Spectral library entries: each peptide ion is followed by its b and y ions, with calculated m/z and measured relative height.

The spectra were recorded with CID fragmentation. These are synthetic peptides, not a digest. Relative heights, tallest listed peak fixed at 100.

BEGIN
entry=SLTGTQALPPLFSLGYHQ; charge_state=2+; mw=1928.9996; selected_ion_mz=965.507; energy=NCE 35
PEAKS
504.220, Intensität 1 y4
588.299, Intensität 1 b6
659.336, Intensität 2 b7
704.336, Intensität 3 y6
735.891, Intensität 2 y13++
772.420, Intensität 12 b8
851.405, Intensität 3 y7
865.449, Intensität 2 y16++
892.473, Intensität 1 b17++
1061.542, Intensität 2 y9
1079.609, Intensität 1 b11
1158.594, Intensität 100 y10
1226.678, Intensität 2 b12
1271.678, Intensität 7 y11
1342.715, Intensität 4 y12
END

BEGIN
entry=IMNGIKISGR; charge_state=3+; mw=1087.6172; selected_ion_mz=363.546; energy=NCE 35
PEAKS
160.090, Intensität 2 y3++
175.119, Intensität 2 y1
216.632, Intensität 42 y4++
232.140, Intensität 15 y2
245.132, Intensität 26 b2
319.172, Intensität 60 y3
329.191, Intensität 25 b6++
337.221, Intensität 33 y6++
385.733, Intensität 8 b7++
416.196, Intensität 4 b4
422.754, Intensität 100 y8++
429.249, Intensität 4 b8++
432.257, Intensität 43 y4
457.760, Intensität 1 b9++
488.274, Intensität 58 y9++
657.375, Intensität 6 b6
END

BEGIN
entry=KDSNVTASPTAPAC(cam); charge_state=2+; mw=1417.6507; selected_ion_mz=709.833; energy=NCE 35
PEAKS
250.086, Intensität 3 y2
347.138, Intensität 57 y3
418.175, Intensität 7 y4
519.223, Intensität 1 y5
544.273, Intensität 18 b5
585.293, Intensität 2 b12++
616.276, Intensität 44 y6
620.812, Intensität 4 b13++
645.320, Intensität 7 b6
703.308, Intensität 8 y7
716.357, Intensität 6 b7
774.345, Intensität 5 y8
803.389, Intensität 39 b8
875.393, Intensität 17 y9
974.461, Intensität 1 y10
1001.490, Intensität 7 b10
1072.527, Intensität 100 b11
1240.617, Intensität 8 b13
END

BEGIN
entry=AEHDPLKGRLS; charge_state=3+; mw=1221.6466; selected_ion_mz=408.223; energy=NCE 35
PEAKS
201.087, Intensität 4 b2
227.090, Intensität 2 b4++
280.679, Intensität 3 y5++
337.221, Intensität 1 y6++
338.146, Intensität 3 b3
385.748, Intensität 100 y7++
396.206, Intensität 18 b7++
424.717, Intensität 5 b8++
432.257, Intensität 7 y4
443.261, Intensität 3 y8++
453.173, Intensität 47 b4
511.791, Intensität 40 y9++
560.352, Intensität 6 y5
576.312, Intensität 2 y10++
663.310, Intensität 3 b6
770.488, Intensität 2 y7
END

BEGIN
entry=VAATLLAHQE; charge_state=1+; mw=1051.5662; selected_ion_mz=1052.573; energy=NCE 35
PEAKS
413.178, Intensität 31 y3
456.282, Intensität 2 b5
484.215, Intensität 16 y4
569.366, Intensität 4 b6
597.299, Intensität 14 y5
640.403, Intensität 9 b7
710.383, Intensität 8 y6
777.462, Intensität 72 b8
811.431, Intensität 10 y7
882.468, Intensität 13 y8
905.520, Intensität 100 b9
953.505, Intensität 2 y9
END